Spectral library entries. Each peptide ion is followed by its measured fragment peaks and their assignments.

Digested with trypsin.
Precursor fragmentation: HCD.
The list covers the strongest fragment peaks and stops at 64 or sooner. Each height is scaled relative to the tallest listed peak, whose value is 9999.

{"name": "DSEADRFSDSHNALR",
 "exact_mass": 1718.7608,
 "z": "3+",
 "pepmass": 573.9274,
 "peaks": [[102.056, 1302, "immonium E"], [110.072, 5161, "immonium H"], [115.051, 473], [120.081, 1379, "immonium F"], [129.103, 676], [130.050, 1443], [147.113, 642], [157.061, 639], [158.093, 828, "y1-NH3"], [175.072, 4724, "a2"], [175.119, 4421, "y1"], [185.056, 1395, "b2-H2O"], [189.087, 536, "SE-CO internal"], [197.103, 524, "SH-CO internal"], [199.072, 633, "SE-H2O internal"], [201.124, 821], [203.066, 1959, "b2"], [208.072, 558], [213.562, 3305], [217.082, 486, "SE internal"], [225.099, 2146, "SH internal"], [229.119, 746], [233.165, 837], [262.151, 729], [271.177, 538, "y2-NH3"], [288.203, 882, "y2"], [305.675, 2798, "y5++"], [314.099, 1678, "b3-H2O"], [349.191, 3510, "y6++"], [359.241, 2646, "y3"], [456.257, 1200, "y4-NH3"], [473.284, 9999, "y4"], [506.235, 967, "DRFS internal"], [535.587, 986, "y14+++"], [567.927, 637, "precursor-H2O+++"], [601.804, 1280, "y10++"], [610.253, 655], [610.341, 1411, "y5"], [659.321, 956, "y11++"], [674.272, 602, "b6"], [681.272, 630, "b12++"], [685.832, 567, "y12-H2O++"], [692.302, 1359], [694.838, 4409, "y12++"], [697.376, 2536, "y6"], [714.354, 801], [747.372, 552], [750.355, 815, "y13-H2O++"], [750.852, 885, "y13-NH3++"], [759.360, 3347, "y13++"], [802.875, 746, "y14++"], [812.403, 695, "y7"], [819.393, 550], [820.401, 571], [821.334, 884], [885.395, 820], [899.435, 593, "y8"], [908.375, 1737, "b8"], [917.455, 660], [1005.394, 638, "b9-H2O"], [1023.403, 4523, "b9"], [1046.504, 596, "y9"], [1092.424, 1012, "b10-H2O"], [1110.435, 1721, "b10"]]}
Confidence: 99%

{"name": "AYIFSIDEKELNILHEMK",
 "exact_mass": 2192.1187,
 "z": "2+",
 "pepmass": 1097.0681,
 "peaks": [[110.072, 2280, "immonium H"], [120.081, 939, "immonium F"], [129.102, 1525, "y1-H2O"], [136.076, 2036, "immonium Y"], [147.113, 947, "y1"], [201.124, 2522, "SI internal"], [207.113, 4118, "a2"], [215.139, 651, "EL-CO internal"], [227.103, 688], [229.119, 788, "ID internal"], [233.165, 1117, "IF-CO internal"], [235.108, 9999, "b2"], [243.134, 2407, "EL internal"], [251.150, 651, "LH internal"], [261.160, 679, "IF internal"], [267.109, 2110, "HE internal"], [278.154, 1256, "y2"], [303.171, 1041], [330.182, 1439, "b3-H2O"], [348.192, 7597, "b3"], [373.208, 954], [380.140, 692], [380.194, 792, "LHE internal"], [389.186, 2351, "y3-H2O"], [407.196, 1727, "y3"], [417.213, 2079], [463.220, 904, "FSID internal"], [495.260, 1137, "b4"], [530.297, 1130], [544.256, 5737, "y4"], [564.283, 1448, "b5-H2O"], [582.292, 1410, "b5"], [657.338, 3684, "y5"], [677.365, 765, "b6-H2O"], [770.422, 1199, "y6"], [810.402, 704, "b7"], [849.940, 903, "y14++"], [853.438, 643], [884.466, 1340, "y7"], [923.472, 1666, "y15++"], [958.493, 811, "b16++"], [968.472, 614], [980.015, 786, "y16++"], [997.552, 1732, "y8"], [1088.567, 590], [1092.572, 747], [1108.581, 594, "y9-H2O"], [1126.592, 2749, "y9"], [1154.531, 1800], [1196.583, 873, "b10"], [1221.607, 796], [1240.605, 885], [1254.692, 2140, "y10"], [1283.577, 1093], [1383.733, 1874, "y11"], [1422.732, 660], [1423.717, 795, "b12"], [1446.628, 1061], [1498.757, 3984, "y12"], [1536.793, 627, "b13"], [1611.842, 1139, "y13"], [1649.879, 604, "b14"], [1698.878, 2434, "y14"], [1845.943, 1401, "y15"]]}
Confidence: 99%

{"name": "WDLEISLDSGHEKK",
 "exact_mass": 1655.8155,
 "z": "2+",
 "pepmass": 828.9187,
 "peaks": [[101.072, 1623], [110.072, 2995, "immonium H"], [120.081, 3879], [129.103, 5302, "y1-H2O"], [130.066, 1476], [130.086, 1478, "y1-NH3"], [136.076, 5361], [141.066, 1600], [147.113, 1992, "y1"], [155.082, 1182], [159.092, 5712, "immonium W"], [167.082, 727], [171.113, 1357], [175.119, 4787], [183.150, 1329], [185.165, 1670], [186.088, 2225], [199.108, 1319], [201.088, 1248], [201.124, 2430], [207.113, 2044], [212.103, 2661], [213.160, 1764], [215.139, 2214], [228.134, 1470], [235.108, 2173], [243.135, 3244], [254.150, 1304], [262.140, 1516], [277.119, 1756], [285.088, 2663], [288.204, 1328], [289.162, 2248], [302.114, 5439, "b2"], [355.160, 1193], [375.225, 777], [398.170, 1379], [415.199, 2563, "b3"], [417.214, 771], [544.241, 1969, "b4"], [595.311, 2485], [645.328, 810], [683.349, 3105], [685.363, 2724, "y6"], [791.431, 9999], [800.391, 1990, "y7"], [820.403, 696, "precursor-NH3++"], [821.381, 1726], [901.487, 1227], [913.476, 1483, "y8"], [954.498, 3332], [1000.506, 6630, "y9"], [1027.526, 1771], [1031.437, 762], [1031.549, 671], [1081.516, 732], [1101.583, 1470], [1113.588, 2929, "y10"], [1202.615, 792], [1203.600, 1864], [1229.589, 1507], [1230.596, 1793], [1242.629, 1858, "y11"], [1340.658, 1523]]}
Confidence: 99%